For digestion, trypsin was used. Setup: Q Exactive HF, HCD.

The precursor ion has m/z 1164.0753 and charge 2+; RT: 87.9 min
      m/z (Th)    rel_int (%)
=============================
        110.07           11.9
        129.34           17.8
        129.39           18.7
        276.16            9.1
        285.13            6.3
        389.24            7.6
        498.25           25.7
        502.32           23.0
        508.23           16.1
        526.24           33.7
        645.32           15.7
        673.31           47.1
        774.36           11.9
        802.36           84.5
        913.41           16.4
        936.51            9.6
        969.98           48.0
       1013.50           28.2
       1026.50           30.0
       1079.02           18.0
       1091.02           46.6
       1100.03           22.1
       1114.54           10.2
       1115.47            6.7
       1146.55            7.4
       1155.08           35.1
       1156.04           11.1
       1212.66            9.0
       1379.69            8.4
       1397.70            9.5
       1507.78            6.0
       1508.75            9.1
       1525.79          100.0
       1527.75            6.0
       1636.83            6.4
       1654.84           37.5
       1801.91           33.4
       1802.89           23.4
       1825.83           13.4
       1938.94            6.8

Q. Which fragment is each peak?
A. 110.07 [Imm-H], 276.16 [y2], 285.13 [internal HF], 389.24 [y3], 498.25 [a5], 502.32 [y4], 508.23 [b5-18], 526.24 [b5], 645.32 [a6], 673.31 [b6], 774.36 [a7], 802.36 [b7], 913.41 [b15(2+)], 936.51 [y7], 969.98 [y15(2+)], 1013.50 [y16(2+)], 1026.50 [b17(2+)], 1079.02 [y17(2+)], 1091.02 [b18(2+)], 1114.54 [y18(2+)], 1115.47 [b10], 1155.08 [precursor-18(2+)], 1212.66 [y9], 1507.78 [y12-18], 1508.75 [y12-17], 1525.79 [y12], 1636.83 [y13-18], 1654.84 [y13], 1801.91 [y14], 1825.83 [b15]

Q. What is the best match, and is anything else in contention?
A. VAMSHFEPSEYIRYDLLEK (confidence 0.99)

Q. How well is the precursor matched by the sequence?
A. The m/z calculates to 1164.0725, so the error is +2.4 ppm.

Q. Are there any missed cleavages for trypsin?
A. Total missed: 1 (after R13).

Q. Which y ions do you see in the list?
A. y2, y3, y4, y7, y9, y12, y13, y14, y15, y16, y17 and y18.